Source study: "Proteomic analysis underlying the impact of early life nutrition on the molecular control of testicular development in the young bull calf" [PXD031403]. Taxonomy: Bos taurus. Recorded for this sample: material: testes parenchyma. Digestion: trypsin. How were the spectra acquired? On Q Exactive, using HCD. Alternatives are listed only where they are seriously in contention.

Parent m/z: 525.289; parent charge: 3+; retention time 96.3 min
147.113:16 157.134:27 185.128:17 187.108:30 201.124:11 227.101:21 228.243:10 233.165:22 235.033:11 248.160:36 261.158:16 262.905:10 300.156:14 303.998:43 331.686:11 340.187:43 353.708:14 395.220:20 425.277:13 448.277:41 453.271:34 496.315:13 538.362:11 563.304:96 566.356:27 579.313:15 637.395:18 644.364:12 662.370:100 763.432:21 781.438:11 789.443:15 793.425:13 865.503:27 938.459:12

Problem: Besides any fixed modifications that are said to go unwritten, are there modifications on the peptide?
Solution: No, none to report.

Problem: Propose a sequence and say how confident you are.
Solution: IPELLASGMVDSLTK
Confidence: very high, 99%
Close rivals: -

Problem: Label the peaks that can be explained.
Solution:
- y1, 147.113
- int LA-28, 157.134
- int LA, 185.128
- int SL, 201.124
- int PE, 227.101
- y2, 248.160
- y6(2+), 331.686
- b3, 340.187
- a4, 425.277
- y4, 448.277
- b4, 453.271
- a5, 538.362
- y5, 563.304
- b5, 566.356
- b6, 637.395
- y6-18, 644.364
- y6, 662.370
- b8-18, 763.432
- b8, 781.438

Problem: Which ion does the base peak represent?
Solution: You are looking at y6 at m/z 662.370, which corresponds to the last 6 residues (VDSLTK), charge 1+.

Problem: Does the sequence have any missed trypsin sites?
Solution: No.

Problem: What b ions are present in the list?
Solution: b3, b4, b5, b6 and b8.